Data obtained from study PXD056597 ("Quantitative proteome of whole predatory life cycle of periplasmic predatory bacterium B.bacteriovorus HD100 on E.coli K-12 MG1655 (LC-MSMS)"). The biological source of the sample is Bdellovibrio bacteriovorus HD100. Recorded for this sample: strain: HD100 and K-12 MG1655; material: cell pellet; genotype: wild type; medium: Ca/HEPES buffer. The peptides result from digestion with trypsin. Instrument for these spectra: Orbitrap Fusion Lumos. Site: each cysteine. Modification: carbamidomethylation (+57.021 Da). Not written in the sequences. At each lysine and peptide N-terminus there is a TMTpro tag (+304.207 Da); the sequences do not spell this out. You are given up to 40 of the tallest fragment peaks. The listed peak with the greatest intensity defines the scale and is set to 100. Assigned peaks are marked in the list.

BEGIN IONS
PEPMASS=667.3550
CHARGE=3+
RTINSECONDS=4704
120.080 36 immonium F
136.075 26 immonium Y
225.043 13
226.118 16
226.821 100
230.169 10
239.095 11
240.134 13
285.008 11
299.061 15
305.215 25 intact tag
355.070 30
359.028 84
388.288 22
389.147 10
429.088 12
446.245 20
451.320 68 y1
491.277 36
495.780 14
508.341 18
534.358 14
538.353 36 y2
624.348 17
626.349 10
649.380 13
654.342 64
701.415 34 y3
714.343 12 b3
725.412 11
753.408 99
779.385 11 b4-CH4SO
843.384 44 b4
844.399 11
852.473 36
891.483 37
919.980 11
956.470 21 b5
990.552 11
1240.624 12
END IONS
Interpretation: M[+15.9949]FDEIETLYSK (prob. 99%)
Molecular formula: C78[13C]14H144N14[15N]4O28S | Precursor mass error: -1.9 ppm | Share of listed intensity explained: 29% | Neutral mass: 1999.043 Da